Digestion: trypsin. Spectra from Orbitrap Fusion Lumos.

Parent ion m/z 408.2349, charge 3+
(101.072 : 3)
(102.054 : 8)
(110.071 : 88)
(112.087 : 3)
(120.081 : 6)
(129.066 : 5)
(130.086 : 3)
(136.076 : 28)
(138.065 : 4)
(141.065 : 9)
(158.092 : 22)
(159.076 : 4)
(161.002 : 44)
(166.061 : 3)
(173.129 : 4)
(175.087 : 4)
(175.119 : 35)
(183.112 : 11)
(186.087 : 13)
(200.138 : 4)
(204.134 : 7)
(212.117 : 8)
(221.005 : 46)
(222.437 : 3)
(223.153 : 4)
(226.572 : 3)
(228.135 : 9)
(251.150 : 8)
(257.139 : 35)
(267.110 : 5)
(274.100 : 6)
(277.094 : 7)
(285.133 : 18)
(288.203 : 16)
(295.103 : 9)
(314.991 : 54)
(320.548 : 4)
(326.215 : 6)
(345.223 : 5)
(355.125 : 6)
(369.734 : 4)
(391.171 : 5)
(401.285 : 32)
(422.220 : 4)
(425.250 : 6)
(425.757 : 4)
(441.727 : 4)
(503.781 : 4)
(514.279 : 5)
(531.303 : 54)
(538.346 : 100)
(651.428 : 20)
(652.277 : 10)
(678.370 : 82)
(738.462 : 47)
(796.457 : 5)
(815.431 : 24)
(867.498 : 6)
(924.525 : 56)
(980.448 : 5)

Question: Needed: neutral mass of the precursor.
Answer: It comes to 1221.683 Da, via (m/z − 1.00728) × 3.

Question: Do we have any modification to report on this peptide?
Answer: No, there is none to report.

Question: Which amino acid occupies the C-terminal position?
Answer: That is arginine (R).

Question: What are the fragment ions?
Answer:
| m/z | ion |
|---|---|
| 538.35 | y4 |
| 110.07 | immonium H |
| 924.53 | y8 |
| 738.46 | y6 |
| 175.12 | y1 |
| 401.29 | y3 |
| 158.09 | y1-NH3 |
| 651.43 | y5 |
| 288.20 | y2 |
| 186.09 | int(NA) |
| 228.14 | b2 |
| 102.05 | immonium E |
| 251.15 | int(IH) |
| 425.25 | y7-H2O²⁺ |
| 867.50 | y7 |
| 326.22 | y5²⁺ |
| 129.07 | int(AG) |
| 369.73 | y6²⁺ |
| 223.15 | int(IH-CO) |
| 200.14 | a2 |
| 112.09 | immonium R-NH3 |
| 101.07 | int(AG-CO) |

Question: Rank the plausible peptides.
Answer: INAGESIHIIR (secure, 99%)